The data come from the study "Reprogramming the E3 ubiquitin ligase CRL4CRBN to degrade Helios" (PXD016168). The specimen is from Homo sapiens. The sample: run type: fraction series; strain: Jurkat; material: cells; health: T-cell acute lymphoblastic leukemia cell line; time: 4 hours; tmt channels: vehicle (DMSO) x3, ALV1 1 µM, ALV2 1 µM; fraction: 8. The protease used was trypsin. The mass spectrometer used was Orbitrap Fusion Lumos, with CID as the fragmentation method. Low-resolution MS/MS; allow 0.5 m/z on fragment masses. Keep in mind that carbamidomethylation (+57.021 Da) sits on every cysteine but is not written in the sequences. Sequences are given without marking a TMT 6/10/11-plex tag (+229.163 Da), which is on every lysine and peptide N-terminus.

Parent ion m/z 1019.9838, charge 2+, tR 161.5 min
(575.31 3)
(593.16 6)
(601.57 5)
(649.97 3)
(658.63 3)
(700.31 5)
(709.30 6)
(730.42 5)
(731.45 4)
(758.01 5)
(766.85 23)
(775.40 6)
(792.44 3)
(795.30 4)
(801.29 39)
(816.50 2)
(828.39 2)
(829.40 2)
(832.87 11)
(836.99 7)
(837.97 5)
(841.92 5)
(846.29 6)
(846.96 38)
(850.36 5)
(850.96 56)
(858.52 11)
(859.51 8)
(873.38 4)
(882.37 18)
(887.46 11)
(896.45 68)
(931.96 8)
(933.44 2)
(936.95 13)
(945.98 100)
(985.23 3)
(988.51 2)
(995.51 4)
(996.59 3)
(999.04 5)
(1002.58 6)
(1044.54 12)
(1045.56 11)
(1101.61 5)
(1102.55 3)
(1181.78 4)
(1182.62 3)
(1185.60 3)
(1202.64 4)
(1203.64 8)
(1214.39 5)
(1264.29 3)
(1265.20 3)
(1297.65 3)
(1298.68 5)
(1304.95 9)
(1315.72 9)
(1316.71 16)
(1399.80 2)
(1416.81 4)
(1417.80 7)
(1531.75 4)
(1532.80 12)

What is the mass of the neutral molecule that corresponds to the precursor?
Subtract 1.00728 from the m/z and multiply the result by 2: 2037.953 Da.

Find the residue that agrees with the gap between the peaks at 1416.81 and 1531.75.
Observed 114.94, residue mass 115.03, matched to aspartate (D).

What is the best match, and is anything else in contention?
SHFEQWGTLTDCVVM
Certainty: confident

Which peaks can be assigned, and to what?
m/z 730.42: b4
m/z 766.85: b11^2+
m/z 858.52: b5
m/z 859.51: b5 13C
m/z 995.51: y9
m/z 996.59: y9 13C
m/z 1044.54: b6
m/z 1101.61: b7
m/z 1102.55: b7 13C
m/z 1185.60: b8-NH3
m/z 1202.64: b8
m/z 1297.65: b9-H2O
m/z 1298.68: b9-NH3
m/z 1315.72: b9
m/z 1399.80: b10-NH3
m/z 1416.81: b10
m/z 1531.75: b11

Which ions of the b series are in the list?
b4, b5, b6, b7, b8, b9, b10 and b11.

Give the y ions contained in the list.
y9.

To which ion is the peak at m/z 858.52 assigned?
That's b5 at m/z 858.52, in other words the first 5 residues (SHFEQ), charge 1+.

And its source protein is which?
Heterogeneous nuclear ribonucleoprotein A1 (HNRNPA1, P09651), residues 32 to 46; the same sequence is also encoded elsewhere (other genes: 2).